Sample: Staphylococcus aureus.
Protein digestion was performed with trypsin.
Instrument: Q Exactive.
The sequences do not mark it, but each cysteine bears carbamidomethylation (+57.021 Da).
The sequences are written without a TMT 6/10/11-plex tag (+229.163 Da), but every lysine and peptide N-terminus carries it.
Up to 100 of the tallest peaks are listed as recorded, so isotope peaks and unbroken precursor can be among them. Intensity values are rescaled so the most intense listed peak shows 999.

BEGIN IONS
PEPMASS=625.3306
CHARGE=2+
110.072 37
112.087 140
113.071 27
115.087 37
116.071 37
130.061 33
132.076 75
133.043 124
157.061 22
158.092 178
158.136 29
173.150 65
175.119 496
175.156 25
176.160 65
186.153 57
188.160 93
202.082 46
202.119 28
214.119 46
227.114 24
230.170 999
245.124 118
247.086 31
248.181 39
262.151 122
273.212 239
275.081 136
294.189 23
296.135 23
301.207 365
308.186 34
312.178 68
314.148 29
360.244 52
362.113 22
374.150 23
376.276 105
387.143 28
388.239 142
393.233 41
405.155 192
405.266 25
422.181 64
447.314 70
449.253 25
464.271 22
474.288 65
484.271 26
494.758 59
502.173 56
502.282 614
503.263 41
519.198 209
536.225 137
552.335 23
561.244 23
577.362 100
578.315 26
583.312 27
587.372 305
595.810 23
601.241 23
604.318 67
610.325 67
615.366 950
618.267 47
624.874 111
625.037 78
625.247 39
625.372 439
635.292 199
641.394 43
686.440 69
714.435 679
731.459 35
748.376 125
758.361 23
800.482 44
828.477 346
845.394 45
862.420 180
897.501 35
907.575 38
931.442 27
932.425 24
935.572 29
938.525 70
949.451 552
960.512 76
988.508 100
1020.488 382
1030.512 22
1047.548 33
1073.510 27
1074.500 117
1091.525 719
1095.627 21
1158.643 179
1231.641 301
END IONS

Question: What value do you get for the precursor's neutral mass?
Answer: 1248.647 Da. Working: subtract the proton mass 1.00728 from the m/z, then multiply by 2.

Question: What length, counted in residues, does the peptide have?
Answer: 9 residues.

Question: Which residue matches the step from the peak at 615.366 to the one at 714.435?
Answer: The spacing comes out at 99.069. That corresponds to valine (V), residue mass 99.068.

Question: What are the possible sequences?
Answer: ASNIVNCSR
Posterior probability: 99%

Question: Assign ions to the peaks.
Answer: intact tag 230.170 | b(4) 615.366 | b(5) 714.435 | b(3) 502.282 | y(8) 949.451 | y(1) 175.119 | b(1) 301.207 | b(6) 828.477 | a(4) 587.372 | a(1) 273.212 | y(4)-NH3 519.198 | y(5) 635.292 | y(3)-NH3 405.155 | y(7) 862.420 | y(1)-NH3 158.092 | b(2) 388.239 | R-NH3 immonium 112.087 | y(4) 536.225 | int NC 275.081 | y(6) 748.376 | C(cam) immonium 133.043 | y(2) 262.151 | y(2)-NH3 245.124 | b(7) 988.508 | a(7) 960.512 | a(5) 686.440 | a(3) 474.288 | y(3) 422.181 | a(2) 360.244 | y(5)-NH3 618.267 | int SN 202.082 | int VN 214.119 | y(7)-NH3 845.394 | a(6) 800.482 | int NC-CO 247.086 | y(8)-H2O 931.442 | b(3)-H2O 484.271 | y(8)-NH3 932.425 | int VNC 374.150 | int NCS 362.113